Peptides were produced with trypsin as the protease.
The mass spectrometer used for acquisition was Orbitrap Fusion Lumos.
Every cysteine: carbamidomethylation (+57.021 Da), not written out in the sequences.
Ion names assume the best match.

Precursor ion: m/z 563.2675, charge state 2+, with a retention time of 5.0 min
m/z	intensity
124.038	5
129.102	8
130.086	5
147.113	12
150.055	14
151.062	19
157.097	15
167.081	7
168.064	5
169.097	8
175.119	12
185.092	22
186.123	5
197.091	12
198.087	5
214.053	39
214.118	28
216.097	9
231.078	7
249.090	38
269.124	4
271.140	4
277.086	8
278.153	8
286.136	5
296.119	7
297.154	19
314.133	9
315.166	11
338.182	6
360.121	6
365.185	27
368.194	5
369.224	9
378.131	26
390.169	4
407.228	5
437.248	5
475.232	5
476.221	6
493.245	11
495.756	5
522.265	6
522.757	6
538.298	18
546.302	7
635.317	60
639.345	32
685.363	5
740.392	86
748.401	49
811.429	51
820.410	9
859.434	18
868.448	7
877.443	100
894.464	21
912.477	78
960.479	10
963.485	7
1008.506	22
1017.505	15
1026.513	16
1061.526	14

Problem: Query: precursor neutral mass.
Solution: First m/z − 1.00728, then × 2: 1124.520 Da.

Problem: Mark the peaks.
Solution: 129.102 (y(1)-18), 130.086 (y(1)-17), 147.113 (y(1)), 185.092 (b(2)-64), 231.078 (b(2)-18), 249.090 (b(2)), 271.140 (internal AAQ), 278.153 (y(2)), 314.133 (b(3)-64), 360.121 (b(3)-18), 365.185 (y(3)), 378.131 (b(3)), 390.169 (internal M[Oxidation]EL), 475.232 (y(4)-18), 476.221 (y(4)-17), 493.245 (y(4)), 635.317 (y(6)), 748.401 (y(7)), 859.434 (y(8)-18), 877.443 (y(8)), 960.479 (y(9)-64)

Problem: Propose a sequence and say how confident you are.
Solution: TM[Oxidation]ELAAQSMK [0.99]
Probably co-isolated: VNTATTTVYR/2 at m/z 563.30, with 175.119 (y(1)), 214.118 (b(2)), 315.166 (b(3)), 338.182 (y(2)), 437.248 (y(3)), 538.298 (y(4)), 639.345 (y(5)), 740.392 (y(6)), 811.429 (y(7)), 912.477 (y(8)), 1026.513 (y(9))